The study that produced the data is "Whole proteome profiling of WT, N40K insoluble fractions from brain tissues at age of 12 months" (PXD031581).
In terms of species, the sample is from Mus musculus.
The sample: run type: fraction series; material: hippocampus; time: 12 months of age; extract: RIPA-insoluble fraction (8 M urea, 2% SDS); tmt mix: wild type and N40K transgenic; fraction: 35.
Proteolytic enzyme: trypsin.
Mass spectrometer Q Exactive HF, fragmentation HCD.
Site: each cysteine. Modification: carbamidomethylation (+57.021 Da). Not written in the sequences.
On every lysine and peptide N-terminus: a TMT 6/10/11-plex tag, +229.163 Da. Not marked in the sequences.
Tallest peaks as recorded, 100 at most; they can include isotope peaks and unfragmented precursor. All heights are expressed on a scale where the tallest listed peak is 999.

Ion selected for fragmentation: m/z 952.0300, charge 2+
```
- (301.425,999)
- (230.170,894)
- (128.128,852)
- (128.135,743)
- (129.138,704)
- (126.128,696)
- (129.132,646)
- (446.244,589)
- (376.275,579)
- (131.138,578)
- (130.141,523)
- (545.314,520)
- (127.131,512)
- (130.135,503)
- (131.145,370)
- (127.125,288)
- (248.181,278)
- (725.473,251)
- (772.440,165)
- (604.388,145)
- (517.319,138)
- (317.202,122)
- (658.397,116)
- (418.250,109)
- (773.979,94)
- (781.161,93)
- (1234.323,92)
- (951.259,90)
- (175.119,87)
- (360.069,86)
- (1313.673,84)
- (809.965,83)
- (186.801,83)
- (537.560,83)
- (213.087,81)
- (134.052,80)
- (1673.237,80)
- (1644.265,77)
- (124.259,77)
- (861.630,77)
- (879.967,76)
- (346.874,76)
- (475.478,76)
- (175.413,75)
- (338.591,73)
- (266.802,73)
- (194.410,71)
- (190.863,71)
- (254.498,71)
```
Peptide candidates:
#1 SEVLNIDSPDLDK [99%]
Elemental formula: C77[13C]8H141N17[15N]2O29
Calculated monoisotopic mass: 1902.0352 Da
Precursor mass error: +5.4 ppm
Share of listed intensity explained: 73%
From protein: tRNA wybutosine-synthesizing protein 5 (Tyw5, A2RSX7)
Residues: 195-207
Protein's organism: Mus musculus
Matched peaks:
230.170 → whole tag
128.128 → reporter ion
128.135 → reporter ion
129.138 → reporter ion
126.128 → reporter ion
129.132 → reporter ion
446.244 → b2
376.275 → y1
131.138 → reporter ion
130.141 → reporter ion
545.314 → b3
127.131 → reporter ion
130.135 → reporter ion
131.145 → reporter ion
127.125 → reporter ion
772.440 → b5
604.388 → y3
517.319 → a3
317.202 → b1
658.397 → b4
418.250 → a2